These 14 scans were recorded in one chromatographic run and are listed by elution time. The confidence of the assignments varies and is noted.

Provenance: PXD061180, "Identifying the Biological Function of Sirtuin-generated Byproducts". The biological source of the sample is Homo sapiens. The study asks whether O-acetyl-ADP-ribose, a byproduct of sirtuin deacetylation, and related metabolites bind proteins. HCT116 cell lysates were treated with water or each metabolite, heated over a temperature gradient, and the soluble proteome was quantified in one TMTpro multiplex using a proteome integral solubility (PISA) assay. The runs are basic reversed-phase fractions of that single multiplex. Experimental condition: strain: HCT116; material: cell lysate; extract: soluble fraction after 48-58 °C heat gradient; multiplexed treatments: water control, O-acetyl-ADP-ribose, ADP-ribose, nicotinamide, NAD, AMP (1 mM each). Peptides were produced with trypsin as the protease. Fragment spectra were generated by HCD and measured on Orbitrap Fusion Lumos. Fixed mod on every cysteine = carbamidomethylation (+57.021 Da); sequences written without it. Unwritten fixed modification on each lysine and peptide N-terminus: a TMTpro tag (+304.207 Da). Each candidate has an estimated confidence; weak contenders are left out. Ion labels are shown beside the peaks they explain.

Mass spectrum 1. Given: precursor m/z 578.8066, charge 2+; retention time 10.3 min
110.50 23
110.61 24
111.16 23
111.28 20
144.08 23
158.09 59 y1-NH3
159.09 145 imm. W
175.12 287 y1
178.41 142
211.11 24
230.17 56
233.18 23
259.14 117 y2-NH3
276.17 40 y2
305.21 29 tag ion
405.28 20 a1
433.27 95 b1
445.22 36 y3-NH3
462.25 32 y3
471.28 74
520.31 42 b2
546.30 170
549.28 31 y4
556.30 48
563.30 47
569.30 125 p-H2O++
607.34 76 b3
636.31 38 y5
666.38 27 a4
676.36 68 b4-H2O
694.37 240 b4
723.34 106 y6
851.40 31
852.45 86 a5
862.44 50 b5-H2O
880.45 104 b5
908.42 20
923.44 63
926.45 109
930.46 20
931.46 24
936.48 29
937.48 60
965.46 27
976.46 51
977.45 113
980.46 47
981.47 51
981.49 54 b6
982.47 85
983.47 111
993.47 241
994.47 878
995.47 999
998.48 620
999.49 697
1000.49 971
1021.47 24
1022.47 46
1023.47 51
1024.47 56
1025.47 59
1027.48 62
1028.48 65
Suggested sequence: QSSSWTR as its M+1 isotope
How sure: secure
Molecular formula: C43[13C]7H79N13[15N]2O16
Calculated mass: 1154.6005 Da
Measured neutral mass: 1155.599 Da (M+1 peak)

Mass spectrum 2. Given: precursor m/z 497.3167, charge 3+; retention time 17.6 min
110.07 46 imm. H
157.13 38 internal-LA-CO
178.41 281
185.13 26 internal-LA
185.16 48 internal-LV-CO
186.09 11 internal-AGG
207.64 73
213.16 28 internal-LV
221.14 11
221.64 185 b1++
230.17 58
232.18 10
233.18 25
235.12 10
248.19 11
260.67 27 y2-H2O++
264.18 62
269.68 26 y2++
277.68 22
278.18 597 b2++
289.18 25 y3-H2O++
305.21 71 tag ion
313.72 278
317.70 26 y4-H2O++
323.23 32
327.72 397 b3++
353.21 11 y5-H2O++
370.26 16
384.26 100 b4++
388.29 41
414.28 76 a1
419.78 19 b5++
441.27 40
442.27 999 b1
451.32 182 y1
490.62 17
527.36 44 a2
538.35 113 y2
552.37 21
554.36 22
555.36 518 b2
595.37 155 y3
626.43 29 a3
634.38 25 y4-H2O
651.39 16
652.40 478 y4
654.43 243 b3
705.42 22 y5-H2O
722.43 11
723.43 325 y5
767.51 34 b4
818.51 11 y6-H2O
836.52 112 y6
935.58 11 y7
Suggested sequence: HLVLAGGSK
How sure: secure
Molecular formula: C55[13C]14H118N14[15N]4O17
Calculated mass: 1488.9273 Da
Measured neutral mass: 1488.928 Da

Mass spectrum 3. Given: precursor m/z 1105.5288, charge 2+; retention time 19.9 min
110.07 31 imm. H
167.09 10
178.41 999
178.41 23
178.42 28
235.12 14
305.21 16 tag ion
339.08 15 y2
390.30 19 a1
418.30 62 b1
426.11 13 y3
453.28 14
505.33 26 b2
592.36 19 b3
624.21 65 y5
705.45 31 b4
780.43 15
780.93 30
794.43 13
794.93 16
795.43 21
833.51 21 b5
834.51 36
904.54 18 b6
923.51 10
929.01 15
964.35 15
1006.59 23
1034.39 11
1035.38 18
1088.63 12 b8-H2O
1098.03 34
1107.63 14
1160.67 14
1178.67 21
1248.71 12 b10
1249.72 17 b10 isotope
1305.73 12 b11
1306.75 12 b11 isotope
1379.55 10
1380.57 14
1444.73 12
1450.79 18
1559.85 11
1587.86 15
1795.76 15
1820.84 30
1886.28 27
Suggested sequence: ISSIQATTAAGSGHPTSCC
How sure: secure
Molecular formula: C83[13C]7H149N25[15N]2O33S2
Calculated mass: 2209.0428 Da
Measured neutral mass: 2209.043 Da

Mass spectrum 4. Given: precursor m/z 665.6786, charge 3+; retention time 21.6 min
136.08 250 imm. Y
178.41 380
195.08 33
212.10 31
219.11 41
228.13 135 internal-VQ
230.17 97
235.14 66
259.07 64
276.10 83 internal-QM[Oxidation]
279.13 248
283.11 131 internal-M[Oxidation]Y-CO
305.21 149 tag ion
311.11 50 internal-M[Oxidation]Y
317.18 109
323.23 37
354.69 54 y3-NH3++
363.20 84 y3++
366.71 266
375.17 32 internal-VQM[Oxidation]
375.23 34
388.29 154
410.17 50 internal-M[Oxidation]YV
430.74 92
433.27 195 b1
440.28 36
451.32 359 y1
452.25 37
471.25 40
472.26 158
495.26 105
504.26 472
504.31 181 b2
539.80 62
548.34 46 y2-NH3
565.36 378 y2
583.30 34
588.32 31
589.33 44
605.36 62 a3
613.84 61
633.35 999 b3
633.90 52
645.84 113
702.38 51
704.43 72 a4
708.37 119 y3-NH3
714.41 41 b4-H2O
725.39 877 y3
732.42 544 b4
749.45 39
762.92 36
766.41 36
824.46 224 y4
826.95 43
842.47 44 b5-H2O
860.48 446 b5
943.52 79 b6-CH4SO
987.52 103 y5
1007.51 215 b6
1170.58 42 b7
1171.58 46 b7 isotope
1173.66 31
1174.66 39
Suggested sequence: QAEVQM[Oxidation]YVCNK as its M+1 isotope
How sure: probable
Molecular formula: C73[13C]14H142N18[15N]4O26S2
Calculated mass: 1993.0258 Da
Measured neutral mass: 1994.014 Da (M+1 peak)

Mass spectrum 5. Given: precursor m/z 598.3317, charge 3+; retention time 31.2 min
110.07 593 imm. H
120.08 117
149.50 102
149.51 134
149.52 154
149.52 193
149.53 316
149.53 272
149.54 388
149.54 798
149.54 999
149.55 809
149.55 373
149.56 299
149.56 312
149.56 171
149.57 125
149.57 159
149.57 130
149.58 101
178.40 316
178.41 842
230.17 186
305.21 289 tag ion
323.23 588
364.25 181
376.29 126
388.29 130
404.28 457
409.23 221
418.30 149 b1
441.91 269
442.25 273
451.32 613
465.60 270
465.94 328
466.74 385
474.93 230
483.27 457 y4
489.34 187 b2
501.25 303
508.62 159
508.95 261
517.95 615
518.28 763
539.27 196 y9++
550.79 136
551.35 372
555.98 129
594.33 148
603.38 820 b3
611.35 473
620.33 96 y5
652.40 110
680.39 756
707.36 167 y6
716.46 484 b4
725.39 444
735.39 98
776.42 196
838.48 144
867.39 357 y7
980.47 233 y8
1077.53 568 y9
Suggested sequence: IANLPLCSHPNPR
How sure: secure
Molecular formula: C72[13C]7H130N22[15N]2O21S
Calculated mass: 1791.9739 Da
Measured neutral mass: 1791.973 Da

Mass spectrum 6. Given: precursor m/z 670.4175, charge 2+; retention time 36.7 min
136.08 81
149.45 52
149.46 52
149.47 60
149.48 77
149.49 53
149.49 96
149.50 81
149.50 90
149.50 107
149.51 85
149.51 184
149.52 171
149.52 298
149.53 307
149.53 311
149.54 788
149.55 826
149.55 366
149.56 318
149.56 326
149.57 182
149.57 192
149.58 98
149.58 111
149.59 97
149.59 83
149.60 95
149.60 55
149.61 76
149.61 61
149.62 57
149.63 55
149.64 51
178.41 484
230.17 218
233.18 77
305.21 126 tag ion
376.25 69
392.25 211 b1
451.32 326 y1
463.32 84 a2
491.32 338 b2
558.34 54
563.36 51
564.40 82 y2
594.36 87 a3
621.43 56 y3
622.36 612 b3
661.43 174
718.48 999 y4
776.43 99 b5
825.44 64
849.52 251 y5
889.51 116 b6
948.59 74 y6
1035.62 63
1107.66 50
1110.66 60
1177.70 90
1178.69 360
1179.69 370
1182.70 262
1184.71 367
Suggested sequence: SVMPGLK
How sure: secure
Molecular formula: C48[13C]14H108N10[15N]4O15S
Calculated mass: 1338.8190 Da
Measured neutral mass: 1338.820 Da

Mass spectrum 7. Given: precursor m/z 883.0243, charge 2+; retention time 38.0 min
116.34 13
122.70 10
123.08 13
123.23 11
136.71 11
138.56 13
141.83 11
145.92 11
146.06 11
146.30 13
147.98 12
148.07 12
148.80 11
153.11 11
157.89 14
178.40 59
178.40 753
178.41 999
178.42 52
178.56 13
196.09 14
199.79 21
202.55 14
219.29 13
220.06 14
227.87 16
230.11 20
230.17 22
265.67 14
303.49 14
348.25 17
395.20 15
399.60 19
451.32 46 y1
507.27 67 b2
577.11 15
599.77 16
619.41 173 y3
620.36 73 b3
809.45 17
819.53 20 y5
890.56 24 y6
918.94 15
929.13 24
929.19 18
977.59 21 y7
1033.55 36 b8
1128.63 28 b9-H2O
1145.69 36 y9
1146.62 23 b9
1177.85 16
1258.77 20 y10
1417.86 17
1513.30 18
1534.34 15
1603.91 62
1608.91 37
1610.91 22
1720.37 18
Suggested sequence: SDLPASASLPAK
How sure: secure
Molecular formula: C66[13C]14H135N15[15N]4O24
Calculated mass: 1764.0278 Da
Measured neutral mass: 1764.034 Da

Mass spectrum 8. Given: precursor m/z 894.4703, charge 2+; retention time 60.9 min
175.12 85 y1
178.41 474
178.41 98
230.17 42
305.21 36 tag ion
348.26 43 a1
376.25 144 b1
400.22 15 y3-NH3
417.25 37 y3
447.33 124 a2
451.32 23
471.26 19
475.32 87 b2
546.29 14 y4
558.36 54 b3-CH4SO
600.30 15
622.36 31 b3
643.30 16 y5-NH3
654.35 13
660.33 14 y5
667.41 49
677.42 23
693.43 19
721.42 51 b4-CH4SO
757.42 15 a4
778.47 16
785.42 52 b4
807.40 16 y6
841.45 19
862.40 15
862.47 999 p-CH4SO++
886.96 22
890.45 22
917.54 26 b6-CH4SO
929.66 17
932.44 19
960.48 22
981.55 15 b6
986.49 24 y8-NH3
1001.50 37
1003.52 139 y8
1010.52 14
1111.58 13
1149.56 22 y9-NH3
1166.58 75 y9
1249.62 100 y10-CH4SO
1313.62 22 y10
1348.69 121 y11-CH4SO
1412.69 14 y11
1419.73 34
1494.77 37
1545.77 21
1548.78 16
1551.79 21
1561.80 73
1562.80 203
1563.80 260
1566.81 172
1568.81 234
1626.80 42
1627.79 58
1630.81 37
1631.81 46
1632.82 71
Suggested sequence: AVM[Oxidation]YPVFNELER
How sure: secure
Molecular formula: C75[13C]7H127N17[15N]2O23S
Calculated mass: 1786.9248 Da
Measured neutral mass: 1786.926 Da

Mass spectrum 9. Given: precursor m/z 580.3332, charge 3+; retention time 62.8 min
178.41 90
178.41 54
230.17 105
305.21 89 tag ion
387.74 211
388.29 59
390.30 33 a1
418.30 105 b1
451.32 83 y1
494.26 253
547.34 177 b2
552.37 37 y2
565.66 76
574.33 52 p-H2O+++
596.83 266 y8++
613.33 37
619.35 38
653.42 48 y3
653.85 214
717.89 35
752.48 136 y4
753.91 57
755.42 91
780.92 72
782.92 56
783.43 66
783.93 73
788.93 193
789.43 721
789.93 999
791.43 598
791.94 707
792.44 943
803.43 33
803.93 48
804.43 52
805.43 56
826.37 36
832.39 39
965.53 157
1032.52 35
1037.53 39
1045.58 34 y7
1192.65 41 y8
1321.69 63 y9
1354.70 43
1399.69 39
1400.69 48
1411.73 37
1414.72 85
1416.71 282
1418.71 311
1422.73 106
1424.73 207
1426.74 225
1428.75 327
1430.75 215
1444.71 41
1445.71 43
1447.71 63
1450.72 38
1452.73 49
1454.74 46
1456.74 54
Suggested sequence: IEFGVDVTTK with a sodium ion in place of a proton (+21.982 Da) (unlocalised)
How sure: uncertain
Measured neutral mass: 1737.978 Da

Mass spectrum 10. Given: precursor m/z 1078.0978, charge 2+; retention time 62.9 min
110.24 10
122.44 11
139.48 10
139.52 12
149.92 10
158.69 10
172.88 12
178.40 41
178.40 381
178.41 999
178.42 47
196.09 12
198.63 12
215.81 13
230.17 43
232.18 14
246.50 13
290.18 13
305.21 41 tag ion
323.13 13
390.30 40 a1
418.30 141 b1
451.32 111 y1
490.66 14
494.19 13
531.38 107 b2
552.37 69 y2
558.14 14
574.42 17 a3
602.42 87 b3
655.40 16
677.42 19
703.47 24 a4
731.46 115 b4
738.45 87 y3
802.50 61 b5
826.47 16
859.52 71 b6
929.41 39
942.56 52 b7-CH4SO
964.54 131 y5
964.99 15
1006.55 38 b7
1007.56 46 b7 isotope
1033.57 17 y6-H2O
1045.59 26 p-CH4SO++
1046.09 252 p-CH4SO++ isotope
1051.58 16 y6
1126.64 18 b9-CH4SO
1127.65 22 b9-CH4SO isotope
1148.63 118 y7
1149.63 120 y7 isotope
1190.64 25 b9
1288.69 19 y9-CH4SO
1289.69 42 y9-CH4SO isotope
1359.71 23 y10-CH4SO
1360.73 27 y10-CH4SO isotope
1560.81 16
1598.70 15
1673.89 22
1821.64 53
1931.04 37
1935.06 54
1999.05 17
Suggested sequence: LLAEAGM[Oxidation]PSPEWTK as its M+1 isotope
How sure: secure
Molecular formula: C85[13C]14H158N18[15N]4O28S
Calculated mass: 2153.1688 Da
Measured neutral mass: 2154.181 Da (M+1 peak)

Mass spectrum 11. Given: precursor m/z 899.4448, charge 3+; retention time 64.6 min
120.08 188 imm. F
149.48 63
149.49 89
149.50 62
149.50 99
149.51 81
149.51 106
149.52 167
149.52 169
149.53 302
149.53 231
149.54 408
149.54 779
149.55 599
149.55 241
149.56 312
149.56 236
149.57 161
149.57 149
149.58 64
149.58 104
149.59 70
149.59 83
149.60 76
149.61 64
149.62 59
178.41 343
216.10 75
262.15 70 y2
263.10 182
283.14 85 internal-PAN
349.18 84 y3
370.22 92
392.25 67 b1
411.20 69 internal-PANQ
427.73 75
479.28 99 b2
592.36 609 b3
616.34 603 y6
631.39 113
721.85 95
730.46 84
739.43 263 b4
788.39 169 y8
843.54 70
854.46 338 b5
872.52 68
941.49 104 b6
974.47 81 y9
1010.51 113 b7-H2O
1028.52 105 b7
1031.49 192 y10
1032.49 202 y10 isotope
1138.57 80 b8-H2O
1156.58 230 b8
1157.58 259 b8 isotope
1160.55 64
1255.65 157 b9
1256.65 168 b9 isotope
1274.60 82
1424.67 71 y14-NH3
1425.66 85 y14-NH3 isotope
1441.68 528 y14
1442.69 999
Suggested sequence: SSLFDSSQVPANQGWGDGPLSSR
How sure: secure
Molecular formula: C110[13C]7H179N31[15N]2O40
Calculated mass: 2695.3163 Da
Measured neutral mass: 2695.313 Da

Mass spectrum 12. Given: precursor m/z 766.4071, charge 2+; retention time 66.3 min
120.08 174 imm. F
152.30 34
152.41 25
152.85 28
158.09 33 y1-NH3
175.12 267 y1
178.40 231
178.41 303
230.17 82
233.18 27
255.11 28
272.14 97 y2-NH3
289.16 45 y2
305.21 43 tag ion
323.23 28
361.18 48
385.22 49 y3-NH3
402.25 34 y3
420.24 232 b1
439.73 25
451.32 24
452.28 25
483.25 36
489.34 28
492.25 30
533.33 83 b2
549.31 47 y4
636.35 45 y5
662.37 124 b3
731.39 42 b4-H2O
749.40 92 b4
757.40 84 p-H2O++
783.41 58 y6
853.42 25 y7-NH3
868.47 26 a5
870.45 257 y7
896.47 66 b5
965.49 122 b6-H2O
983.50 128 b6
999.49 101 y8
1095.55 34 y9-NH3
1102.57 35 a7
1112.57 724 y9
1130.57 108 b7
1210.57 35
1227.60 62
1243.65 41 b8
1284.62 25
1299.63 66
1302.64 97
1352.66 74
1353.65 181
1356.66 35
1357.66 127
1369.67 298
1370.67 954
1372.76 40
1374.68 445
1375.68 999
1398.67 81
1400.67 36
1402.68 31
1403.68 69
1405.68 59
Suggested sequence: DIESFSFLNR
How sure: secure
Molecular formula: C63[13C]7H107N15[15N]2O21
Calculated mass: 1530.8003 Da
Measured neutral mass: 1530.800 Da

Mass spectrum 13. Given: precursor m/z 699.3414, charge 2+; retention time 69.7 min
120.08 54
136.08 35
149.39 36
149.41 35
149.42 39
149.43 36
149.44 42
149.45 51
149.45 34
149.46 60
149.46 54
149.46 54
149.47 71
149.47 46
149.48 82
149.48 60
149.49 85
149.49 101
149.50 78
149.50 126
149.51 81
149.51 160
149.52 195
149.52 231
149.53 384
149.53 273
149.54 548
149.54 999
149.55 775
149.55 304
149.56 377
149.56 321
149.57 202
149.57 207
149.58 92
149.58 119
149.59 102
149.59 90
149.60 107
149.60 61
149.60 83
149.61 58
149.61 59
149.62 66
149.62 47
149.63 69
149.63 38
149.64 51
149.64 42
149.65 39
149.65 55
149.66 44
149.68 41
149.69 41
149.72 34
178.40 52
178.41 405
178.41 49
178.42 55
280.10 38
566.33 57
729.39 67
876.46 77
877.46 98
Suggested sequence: unknown
Measured neutral mass: 1396.668 Da

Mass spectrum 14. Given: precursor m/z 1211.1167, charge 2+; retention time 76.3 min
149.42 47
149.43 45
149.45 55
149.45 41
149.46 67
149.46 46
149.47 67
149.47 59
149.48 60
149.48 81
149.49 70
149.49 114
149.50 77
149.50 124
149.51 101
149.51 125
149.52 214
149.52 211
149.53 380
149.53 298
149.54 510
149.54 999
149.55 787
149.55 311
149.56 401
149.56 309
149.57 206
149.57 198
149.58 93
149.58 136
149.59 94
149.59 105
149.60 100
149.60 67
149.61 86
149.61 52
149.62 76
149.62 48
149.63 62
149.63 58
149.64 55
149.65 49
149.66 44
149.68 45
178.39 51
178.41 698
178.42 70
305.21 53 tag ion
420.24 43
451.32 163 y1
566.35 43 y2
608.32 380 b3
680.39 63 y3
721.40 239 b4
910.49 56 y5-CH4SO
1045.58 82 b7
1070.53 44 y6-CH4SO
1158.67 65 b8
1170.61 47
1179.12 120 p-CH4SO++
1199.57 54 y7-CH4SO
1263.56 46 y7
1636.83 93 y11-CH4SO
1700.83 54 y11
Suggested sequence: STDLPLNIECFM[Oxidation]NDK
How sure: favoured
Measured neutral mass: 2420.219 Da